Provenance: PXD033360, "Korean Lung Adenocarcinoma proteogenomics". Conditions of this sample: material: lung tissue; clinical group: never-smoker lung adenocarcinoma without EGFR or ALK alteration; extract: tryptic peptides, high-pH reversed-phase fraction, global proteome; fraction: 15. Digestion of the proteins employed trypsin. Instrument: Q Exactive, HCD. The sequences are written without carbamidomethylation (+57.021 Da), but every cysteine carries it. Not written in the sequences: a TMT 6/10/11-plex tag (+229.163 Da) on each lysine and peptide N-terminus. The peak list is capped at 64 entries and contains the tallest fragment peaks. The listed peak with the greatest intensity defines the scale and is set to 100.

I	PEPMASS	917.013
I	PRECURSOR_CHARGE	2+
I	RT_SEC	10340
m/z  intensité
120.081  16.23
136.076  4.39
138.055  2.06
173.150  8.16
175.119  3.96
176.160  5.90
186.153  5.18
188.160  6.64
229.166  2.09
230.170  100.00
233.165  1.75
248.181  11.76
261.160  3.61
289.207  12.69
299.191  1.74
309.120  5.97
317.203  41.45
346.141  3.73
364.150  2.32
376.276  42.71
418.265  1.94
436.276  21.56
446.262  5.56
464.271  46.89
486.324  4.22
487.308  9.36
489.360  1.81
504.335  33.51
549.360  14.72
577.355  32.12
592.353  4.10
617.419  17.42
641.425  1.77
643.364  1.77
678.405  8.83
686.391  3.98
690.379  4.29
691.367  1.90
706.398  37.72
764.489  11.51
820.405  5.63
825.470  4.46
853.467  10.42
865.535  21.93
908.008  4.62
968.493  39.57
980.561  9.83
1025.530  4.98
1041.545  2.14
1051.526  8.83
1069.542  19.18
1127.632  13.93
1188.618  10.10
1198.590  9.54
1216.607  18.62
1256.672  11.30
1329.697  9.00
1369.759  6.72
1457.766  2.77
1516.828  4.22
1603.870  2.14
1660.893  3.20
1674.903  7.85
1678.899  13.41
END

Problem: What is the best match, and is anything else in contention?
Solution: SFIEFDTFIQK (confident)

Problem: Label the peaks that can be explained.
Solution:
120.081,imm. F
230.170,cleaved tag
233.165,internal FI-28
261.160,internal FI
289.207,a1
317.203,b1
346.141,internal FDT-18
364.150,internal FDT
376.276,y1
436.276,a2
446.262,b2-18
464.271,b2
486.324,y2-18
487.308,y2-17
504.335,y2
549.360,a3
577.355,b3
617.419,y3
678.405,a4
706.398,b4
764.489,y4
825.470,a5
853.467,b5
865.535,y5
908.008,precursor-18^2
968.493,b6
980.561,y6
1041.545,a7
1051.526,b7-18
1069.542,b7
1127.632,y7
1188.618,a8
1198.590,b8-18
1216.607,b8
1256.672,y8
1329.697,b9
1369.759,y9
1457.766,b10
1516.828,y10

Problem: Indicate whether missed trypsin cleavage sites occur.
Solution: Missed cleavages: none.

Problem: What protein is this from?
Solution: Vesicle-trafficking protein SEC22b (SEC22B, O75396), residues 111 to 121.